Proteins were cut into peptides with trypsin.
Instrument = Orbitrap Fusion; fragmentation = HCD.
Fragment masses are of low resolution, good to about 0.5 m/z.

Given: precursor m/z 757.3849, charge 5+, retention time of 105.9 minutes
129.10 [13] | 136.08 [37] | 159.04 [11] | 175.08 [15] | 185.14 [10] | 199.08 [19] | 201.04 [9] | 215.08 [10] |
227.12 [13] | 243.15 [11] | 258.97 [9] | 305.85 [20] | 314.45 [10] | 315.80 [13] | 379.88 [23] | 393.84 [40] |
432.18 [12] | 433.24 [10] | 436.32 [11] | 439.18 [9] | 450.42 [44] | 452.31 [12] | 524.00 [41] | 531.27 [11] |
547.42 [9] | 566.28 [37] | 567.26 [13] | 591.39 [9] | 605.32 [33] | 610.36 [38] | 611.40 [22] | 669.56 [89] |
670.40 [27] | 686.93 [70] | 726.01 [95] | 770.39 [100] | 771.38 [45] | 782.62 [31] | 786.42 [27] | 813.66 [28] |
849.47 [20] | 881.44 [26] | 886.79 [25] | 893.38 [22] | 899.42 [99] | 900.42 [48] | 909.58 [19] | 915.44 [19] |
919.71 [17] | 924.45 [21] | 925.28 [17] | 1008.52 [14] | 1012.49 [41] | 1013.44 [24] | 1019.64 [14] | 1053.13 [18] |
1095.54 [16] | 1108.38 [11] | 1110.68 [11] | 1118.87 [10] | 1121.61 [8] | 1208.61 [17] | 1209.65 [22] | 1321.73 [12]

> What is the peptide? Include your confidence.
#1 DERTFHIFYQLLSGAGEHLKSDLLLEGFNNYR - 0.99

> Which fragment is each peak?
- immonium Y, 136.08
- y(1), 175.08
- b(3)^2, 201.04
- b(2)-H2O, 227.12
- b(6)^2, 393.84
- b(7)^2 or y(7)^2, 450.42
- y(3), 452.31
- b(8)^2, 524.00
- y(4), 566.28
- y(4) isotope, 567.26
- b(9)^2, 605.32
- b(10)^2, 669.56
- b(11)^2, 726.01
- y(6), 770.39
- y(6) isotope, 771.38
- b(12)^2, 782.62
- b(6), 786.42
- b(7)-H2O or y(7)-H2O, 881.44
- y(7) or b(7), 899.42
- b(16)-H2O^2, 909.58
- y(8), 1012.49
- y(8) isotope, 1013.44
- b(19)^2, 1108.38
- y(20)^2, 1110.68
- b(9), 1209.65

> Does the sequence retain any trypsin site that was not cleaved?
Uncut after R3 and K20; total 2.

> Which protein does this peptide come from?
Myosin-10 (Myh10, Q61879), residues 277 to 308.

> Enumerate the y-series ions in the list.
y1, y3, y4, y6, y8 and y20.

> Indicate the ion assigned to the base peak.
The peak at m/z 770.39 is y(6): the last 6 residues (GFNNYR), charge 1+.